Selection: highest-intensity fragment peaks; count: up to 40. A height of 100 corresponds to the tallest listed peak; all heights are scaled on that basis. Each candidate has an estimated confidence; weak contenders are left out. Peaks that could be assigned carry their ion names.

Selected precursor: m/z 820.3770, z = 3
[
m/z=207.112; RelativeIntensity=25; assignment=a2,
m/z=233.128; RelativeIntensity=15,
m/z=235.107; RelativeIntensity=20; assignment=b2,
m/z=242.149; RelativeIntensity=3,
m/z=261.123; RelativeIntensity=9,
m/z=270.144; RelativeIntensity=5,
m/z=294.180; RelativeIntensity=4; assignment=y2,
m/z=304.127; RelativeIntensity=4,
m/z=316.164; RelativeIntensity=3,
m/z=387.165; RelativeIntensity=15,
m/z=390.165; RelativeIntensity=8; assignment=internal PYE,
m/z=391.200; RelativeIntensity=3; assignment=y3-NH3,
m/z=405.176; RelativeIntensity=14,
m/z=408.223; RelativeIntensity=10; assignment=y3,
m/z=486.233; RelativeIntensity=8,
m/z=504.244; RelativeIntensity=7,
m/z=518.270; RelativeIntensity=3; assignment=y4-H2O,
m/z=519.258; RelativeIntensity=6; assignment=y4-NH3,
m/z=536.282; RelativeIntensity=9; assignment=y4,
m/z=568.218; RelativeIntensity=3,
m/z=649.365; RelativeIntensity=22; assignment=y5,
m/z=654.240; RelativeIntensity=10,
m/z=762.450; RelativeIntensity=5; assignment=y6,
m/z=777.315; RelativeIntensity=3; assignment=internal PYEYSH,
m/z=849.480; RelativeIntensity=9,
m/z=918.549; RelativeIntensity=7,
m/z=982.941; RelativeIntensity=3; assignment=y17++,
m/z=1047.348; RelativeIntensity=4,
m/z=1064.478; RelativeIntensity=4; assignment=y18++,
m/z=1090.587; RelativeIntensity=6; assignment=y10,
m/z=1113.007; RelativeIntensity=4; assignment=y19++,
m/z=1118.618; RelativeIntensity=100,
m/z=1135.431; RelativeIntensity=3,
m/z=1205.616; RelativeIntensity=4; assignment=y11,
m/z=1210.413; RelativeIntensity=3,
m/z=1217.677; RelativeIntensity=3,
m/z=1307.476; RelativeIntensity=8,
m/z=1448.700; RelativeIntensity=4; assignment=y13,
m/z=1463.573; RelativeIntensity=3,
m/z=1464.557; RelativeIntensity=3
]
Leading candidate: FSPYEYSHNEDGDVGILQNFK
Assignment confidence: 0.99
Other contenders: none found
Modified residues: none; Molecular formula: C111H155N27O37; Monoisotopic mass: 2458.1077 Da; Intensity explained: 37%

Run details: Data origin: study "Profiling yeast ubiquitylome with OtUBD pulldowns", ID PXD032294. Sample source (organism): Saccharomyces cerevisiae. Cleavage enzyme: trypsin. Instrument = Q Exactive.